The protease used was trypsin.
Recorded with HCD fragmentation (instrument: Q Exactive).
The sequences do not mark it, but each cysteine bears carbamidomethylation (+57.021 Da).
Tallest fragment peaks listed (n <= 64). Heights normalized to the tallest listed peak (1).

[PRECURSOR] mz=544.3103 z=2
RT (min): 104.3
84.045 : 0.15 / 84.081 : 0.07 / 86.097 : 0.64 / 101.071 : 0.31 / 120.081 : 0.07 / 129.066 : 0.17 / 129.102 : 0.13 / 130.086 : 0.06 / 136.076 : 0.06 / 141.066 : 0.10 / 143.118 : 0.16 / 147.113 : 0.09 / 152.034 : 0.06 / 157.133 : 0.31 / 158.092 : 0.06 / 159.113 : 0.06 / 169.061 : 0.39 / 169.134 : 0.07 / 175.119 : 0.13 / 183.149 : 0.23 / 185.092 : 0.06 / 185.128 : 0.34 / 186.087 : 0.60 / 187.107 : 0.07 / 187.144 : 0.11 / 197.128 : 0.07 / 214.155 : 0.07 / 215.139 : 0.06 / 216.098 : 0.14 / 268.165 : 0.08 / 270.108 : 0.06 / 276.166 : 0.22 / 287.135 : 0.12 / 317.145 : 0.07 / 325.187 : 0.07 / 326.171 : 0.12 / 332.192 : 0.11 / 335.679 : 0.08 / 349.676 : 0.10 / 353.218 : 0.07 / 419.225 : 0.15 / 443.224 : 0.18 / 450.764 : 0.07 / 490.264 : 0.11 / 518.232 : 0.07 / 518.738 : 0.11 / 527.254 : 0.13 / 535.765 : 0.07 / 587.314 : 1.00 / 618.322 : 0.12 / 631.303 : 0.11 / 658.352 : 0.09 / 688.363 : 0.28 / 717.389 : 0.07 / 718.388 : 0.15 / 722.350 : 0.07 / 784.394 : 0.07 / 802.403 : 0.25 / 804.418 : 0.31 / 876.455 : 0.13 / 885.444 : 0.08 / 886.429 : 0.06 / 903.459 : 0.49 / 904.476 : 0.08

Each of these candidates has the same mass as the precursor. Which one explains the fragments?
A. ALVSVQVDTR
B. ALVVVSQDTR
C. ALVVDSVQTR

A, that is, ALVSVQVDTR. Series b and y, matched ions: 7 for A, 4 for B and 4 for C.

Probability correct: 99%
Peak identities: 86.097 (immonium L/I), 185.128 (b2+), 157.133 (a2+), 101.071 (immonium Q), 804.418 (y7+), 276.166 (y2+), 84.045 (immonium Q-NH3), 175.119 (y1+), 618.322 (y5+), 490.264 (y4+), 353.218 (b4-H2O+), 717.389 (y6+), 158.092 (y1-NH3+)